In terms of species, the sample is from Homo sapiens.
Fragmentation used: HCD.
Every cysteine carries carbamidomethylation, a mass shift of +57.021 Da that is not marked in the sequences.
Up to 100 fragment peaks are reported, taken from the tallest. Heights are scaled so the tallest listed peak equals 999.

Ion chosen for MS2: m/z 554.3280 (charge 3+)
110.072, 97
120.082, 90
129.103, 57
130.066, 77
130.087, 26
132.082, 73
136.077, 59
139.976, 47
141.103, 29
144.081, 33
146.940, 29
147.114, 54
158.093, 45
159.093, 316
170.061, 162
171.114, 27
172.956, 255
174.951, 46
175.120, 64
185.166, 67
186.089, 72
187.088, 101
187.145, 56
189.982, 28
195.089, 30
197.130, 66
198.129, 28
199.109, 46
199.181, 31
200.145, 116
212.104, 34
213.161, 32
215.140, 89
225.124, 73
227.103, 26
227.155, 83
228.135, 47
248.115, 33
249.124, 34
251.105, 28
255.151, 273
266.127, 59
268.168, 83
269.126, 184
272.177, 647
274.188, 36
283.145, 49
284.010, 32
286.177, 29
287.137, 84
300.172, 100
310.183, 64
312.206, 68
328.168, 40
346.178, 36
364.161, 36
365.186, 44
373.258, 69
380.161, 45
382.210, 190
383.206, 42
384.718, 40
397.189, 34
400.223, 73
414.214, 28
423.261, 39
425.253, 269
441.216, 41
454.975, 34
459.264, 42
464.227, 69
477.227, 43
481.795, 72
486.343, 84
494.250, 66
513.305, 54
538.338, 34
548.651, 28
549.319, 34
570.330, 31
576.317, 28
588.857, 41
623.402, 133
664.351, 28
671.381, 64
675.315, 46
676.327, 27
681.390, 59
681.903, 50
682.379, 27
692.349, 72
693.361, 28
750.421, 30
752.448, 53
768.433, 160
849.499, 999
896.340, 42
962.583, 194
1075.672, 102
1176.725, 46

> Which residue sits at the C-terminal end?
R, arginine.

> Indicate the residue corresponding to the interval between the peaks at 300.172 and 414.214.
Observed difference: 114.042. Matching residue: asparagine (N). Residue mass: 114.043.

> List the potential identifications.
WINATLLPEHIVVR [99%]

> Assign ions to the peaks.
| m/z | ion |
|---|---|
| 110.072 | H immonium |
| 158.093 | y1-NH3 |
| 159.093 | W immonium |
| 175.120 | y1 |
| 185.166 | IV-CO internal |
| 186.089 | NA internal |
| 187.145 | TL-CO internal |
| 197.130 | TL-H2O internal |
| 199.109 | PE-CO internal |
| 213.161 | IV internal |
| 215.140 | TL internal |
| 227.103 | PE internal |
| 228.135 | IN internal |
| 268.168 | ATL-H2O internal |
| 269.126 | NAT-H2O internal |
| 272.177 | a2 |
| 274.188 | y2 |
| 286.177 | ATL internal |
| 287.137 | NAT internal |
| 300.172 | b2 |
| 312.206 | y5++ |
| 364.161 | PEH internal |
| 373.258 | y3 |
| 397.189 | b3-NH3 |
| 400.223 | INAT internal |
| 414.214 | b3 |
| 425.253 | y7++ |
| 481.795 | y8++ |
| 486.343 | y4 |
| 538.338 | y9++ |
| 548.651 | precursor-NH3+++ |
| 576.317 | PEHIV internal |
| 588.857 | y10++ |
| 623.402 | y5 |
| 752.448 | y6 |
| 849.499 | y7 |
| 962.583 | y8 |
| 1075.672 | y9 |
| 1176.725 | y10 |

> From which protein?
Gamma-parvin (PARVG, Q9HBI0), residues 53 to 66.

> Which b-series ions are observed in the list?
b2 and b3.